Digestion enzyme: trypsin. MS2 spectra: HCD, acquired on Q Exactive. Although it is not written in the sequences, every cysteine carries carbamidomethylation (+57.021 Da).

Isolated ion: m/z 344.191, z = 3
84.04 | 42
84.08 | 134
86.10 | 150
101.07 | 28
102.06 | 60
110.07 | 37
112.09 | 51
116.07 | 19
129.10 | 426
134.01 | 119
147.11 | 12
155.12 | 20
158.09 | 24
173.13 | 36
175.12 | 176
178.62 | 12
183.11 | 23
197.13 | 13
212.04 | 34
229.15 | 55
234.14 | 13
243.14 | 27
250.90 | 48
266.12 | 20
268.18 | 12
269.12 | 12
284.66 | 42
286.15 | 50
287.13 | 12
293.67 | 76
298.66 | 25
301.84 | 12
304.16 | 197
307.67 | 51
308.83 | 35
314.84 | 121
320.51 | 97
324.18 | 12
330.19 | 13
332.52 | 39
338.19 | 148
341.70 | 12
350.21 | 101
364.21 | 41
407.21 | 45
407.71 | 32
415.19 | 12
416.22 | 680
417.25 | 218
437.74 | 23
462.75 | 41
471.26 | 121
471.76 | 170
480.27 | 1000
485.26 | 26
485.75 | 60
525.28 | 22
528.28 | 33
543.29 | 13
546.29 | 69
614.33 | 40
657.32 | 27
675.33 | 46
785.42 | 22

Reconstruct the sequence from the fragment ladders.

Taking the precursor at m/z 344.191 with its charge of 3+, we get a neutral mass of 1029.551 Da.

The y series is read from the C-terminus and starts from water plus a proton (19.018):
y1 175.12: +156.10 = R
y2 304.16: +129.04 = E
y3 417.25: +113.09 = L/I
y4 546.29: +129.04 = E
y5 675.33: +129.04 = E
What remains between the final y ion and the whole peptide (MH+)? 355.23 = a gap, left open

Reading, N- to C-terminus: (355.23 Da)EELER (unresolved stretches are given as masses). Read L as L or I.

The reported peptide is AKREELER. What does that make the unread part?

The gap of 355.23 is AKR, calculated 355.233.
Peptide mass: 1029.557 Da (calculated).

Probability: 0.99
Fragment annotation:
480.27  y7++
416.22  y6++
417.25  y3
304.16  y2
175.12  y1
471.76  y7-NH3++
86.10  Imm-L/I
338.19  p-H2O+++
84.08  Imm-K-NH3
471.26  y7-H2O++
320.51  y7+++
546.29  y4
102.06  Imm-E
112.09  Imm-R-NH3
307.67  b5++
286.15  y2-H2O
675.33  y5
407.21  y6-H2O++
84.04  Imm-E-H2O
364.21  b6++
614.33  b5
528.28  y4-H2O
407.71  y6-NH3++
243.14  b4++
657.32  y5-H2O
298.66  b5-H2O++
158.09  y1-NH3
183.11  b2-NH3
234.14  b4-H2O++
543.29  KREE internal
415.19  REE internal
178.62  b3++
287.13  y2-NH3